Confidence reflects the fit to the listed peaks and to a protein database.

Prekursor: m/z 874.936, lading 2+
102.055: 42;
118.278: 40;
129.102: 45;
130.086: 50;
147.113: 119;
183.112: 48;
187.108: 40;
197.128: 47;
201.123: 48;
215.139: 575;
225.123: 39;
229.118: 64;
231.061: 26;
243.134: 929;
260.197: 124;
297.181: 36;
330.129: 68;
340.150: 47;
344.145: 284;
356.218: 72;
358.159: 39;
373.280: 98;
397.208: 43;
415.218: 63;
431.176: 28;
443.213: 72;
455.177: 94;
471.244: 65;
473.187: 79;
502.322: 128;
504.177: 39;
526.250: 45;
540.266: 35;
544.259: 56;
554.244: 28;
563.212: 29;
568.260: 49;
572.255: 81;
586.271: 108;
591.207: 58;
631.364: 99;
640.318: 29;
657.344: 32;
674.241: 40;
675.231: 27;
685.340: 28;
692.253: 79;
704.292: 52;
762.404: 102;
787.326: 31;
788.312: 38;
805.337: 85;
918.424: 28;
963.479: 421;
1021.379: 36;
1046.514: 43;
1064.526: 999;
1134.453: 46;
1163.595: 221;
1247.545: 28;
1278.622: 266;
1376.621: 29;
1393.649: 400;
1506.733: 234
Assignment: LELDDVTSNMEQ[Deamidated]IIK
Est. probability: 99%
PTMs: deamidation on Q12 | Formula: C74H125N17O29S | Theoretical neutral mass: 1747.8550 Da | Matched intensity: 84% | Bonds covered: 12 of 14 | Precursor neutral mass: 1747.857 Da | Residues the ladder does not order: L1-E2, S8-N9
Annotated peaks: 147.113: y1, 260.197: y2, 373.280: y3, 502.322: y4, 631.364: y5, 762.404: y6, 963.479: y8, 1064.526: y9, 1163.595: y10, 1278.622: y11, 1393.649: y12, 1506.733: y13, 243.134: b2, 356.218: b3, 471.244: b4, 586.271: b5, 685.340: b6, 1247.545: b11, 129.102: y1-H2O, 130.086: y1-NH3, 1046.514: y9-H2O, 1376.621: y12-NH3, 225.123: b2-H2O, 568.260: b5-H2O, 215.139: a2, 657.344: a6, 183.112: VT-H2O internal, 201.123: VT internal, 229.118: LD internal, 231.061: DD internal, 330.129: DDV internal, 340.150: ELD-H2O internal, 344.145: LDD internal, 358.159: ELD internal, 431.176: DDVT internal, 443.213: LDDV internal, 473.187: ELDD internal, 504.177: NMEQ[Deamidated] internal, 102.055: Imm-E

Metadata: The sample analysed here came from Homo sapiens. Recorded for this sample: material: right atrium biopsy; clinical group: mitral valve regurgitation; fraction: 9. Proteins were digested with trypsin. Spectra from Q Exactive, fragmentation method HCD.